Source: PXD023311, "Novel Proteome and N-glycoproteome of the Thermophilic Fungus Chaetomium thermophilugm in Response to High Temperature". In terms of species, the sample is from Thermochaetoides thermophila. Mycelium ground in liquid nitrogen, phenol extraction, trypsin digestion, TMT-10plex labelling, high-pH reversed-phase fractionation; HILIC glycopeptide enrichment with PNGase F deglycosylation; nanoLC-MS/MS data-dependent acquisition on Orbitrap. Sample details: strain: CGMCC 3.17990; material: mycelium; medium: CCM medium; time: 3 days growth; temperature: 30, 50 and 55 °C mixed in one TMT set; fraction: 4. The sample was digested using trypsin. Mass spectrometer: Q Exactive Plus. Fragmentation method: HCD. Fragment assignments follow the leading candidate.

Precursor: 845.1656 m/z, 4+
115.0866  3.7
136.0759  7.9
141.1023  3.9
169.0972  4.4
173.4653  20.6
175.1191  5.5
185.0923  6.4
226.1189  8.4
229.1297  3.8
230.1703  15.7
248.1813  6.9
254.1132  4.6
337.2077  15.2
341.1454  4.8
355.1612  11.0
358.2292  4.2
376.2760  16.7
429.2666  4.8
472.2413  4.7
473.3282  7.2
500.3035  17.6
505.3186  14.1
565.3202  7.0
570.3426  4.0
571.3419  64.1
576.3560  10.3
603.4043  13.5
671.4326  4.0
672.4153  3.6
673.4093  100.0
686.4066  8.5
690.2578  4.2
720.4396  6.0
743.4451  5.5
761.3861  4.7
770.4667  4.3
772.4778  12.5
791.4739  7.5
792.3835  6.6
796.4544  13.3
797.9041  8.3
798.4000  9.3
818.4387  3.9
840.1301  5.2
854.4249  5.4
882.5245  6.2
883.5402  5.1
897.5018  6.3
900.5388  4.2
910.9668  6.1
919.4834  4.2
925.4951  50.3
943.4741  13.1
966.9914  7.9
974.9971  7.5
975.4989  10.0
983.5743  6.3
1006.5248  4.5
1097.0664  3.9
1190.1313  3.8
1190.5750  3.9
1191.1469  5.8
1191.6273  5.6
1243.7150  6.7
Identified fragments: 376.2760 y1, 505.3186 y2, 576.3560 y3, 673.4093 y4, 337.2077 y4^2, 772.4778 y5, 1243.7150 y10, 358.2292 b1, 429.2666 b2, 500.3035 b3, 571.3419 b4, 796.4544 b6, 925.4951 b7, 565.3202 y9-17^2, 897.5018 a7, 141.1023 internal AP-28, 169.0972 internal AP, 185.0923 internal PS, 226.1189 internal PQ, 355.1612 internal PQE, 472.2413 internal PSSSL, 230.1703 whole tag
Best candidate: [TMT6plex]-QAAAPQEPSSESSDC[Carbamidomethyl]STATPSSSLVPAEK[TMT6plex] [high, 90%]
Mods: a TMT 6/10/11-plex tag on the N-terminus, carbamidomethylation on C15 and a TMT 6/10/11-plex tag on K29
Calculated monoisotopic mass: 3376.6346 Da
Intensity explained: 60%
Backbone bonds with an ion: 12 of 28
Source protein: Large ribosomal subunit protein mL38 (CTHT_0028920, G0S7V2)
Protein positions: 335-363
Observed mass: 3376.633 Da
Stretches of unproven order: P5-Q6, P8-T19, P20-L24